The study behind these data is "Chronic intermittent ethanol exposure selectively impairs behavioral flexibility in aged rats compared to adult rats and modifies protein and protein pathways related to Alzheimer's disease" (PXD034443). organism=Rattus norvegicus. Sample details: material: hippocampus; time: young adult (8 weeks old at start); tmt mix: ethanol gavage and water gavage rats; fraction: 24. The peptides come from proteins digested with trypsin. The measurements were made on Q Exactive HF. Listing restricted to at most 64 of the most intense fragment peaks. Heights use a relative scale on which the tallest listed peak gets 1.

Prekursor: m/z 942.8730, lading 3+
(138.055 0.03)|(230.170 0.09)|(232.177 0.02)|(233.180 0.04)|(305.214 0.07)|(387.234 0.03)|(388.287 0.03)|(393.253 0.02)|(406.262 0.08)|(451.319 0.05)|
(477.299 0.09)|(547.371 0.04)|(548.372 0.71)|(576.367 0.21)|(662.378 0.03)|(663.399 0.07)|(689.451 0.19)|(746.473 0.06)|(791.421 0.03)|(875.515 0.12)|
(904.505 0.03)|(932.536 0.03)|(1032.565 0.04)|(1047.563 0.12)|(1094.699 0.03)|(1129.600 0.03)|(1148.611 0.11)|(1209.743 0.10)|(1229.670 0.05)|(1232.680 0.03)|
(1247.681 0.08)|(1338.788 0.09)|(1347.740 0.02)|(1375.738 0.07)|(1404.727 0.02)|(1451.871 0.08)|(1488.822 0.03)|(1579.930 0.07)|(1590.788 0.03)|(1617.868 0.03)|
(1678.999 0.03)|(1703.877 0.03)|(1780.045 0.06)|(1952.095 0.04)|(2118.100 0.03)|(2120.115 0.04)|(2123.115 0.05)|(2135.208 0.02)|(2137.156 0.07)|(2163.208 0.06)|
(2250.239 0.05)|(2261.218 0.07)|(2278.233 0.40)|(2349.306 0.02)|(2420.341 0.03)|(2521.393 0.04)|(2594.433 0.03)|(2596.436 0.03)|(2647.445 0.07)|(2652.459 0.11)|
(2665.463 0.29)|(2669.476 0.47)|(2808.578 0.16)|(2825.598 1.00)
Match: (tmtpro)-TAVLGEGDTVQLENK(tmtpro)DPK(tmtpro)
Assignment confidence: confident, 99%
Modified residues: a TMTpro tag on the N-terminus, a TMTpro tag on K15 and a TMTpro tag on K18
Calculated monoisotopic mass: 2825.5956 Da
Precursor error: +0.5 ppm
Explained intensity: 45%
Bond coverage: 16 of 17
Protein match: Pirin (Pir, Q5M827)
Location: 217-234
Stretches of unproven order: N14-K15
Peak annotations: 451.319 [y1]; 548.372 [y2]; 663.399 [y3]; 1209.743 [y5]; 1338.788 [y6]; 1451.871 [y7]; 1579.930 [y8]; 1678.999 [y9]; 1780.045 [y10]; 1952.095 [y12]; 406.262 [b1]; 477.299 [b2]; 576.367 [b3]; 689.451 [b4]; 746.473 [b5]; 875.515 [b6]; 932.536 [b7]; 1047.563 [b8]; 1148.611 [b9]; 1247.681 [b10]; 1375.738 [b11]; 1488.822 [b12]; 1617.868 [b13]; 1032.565 [y13-NH3^2]; 1229.670 [b10-H2O]; 2261.218 [b16-H2O]; 1347.740 [a11]; 662.378 [int NK(tmtpro)D]; 791.421 [int ENK(tmtpro)D]; 305.214 [tag ion]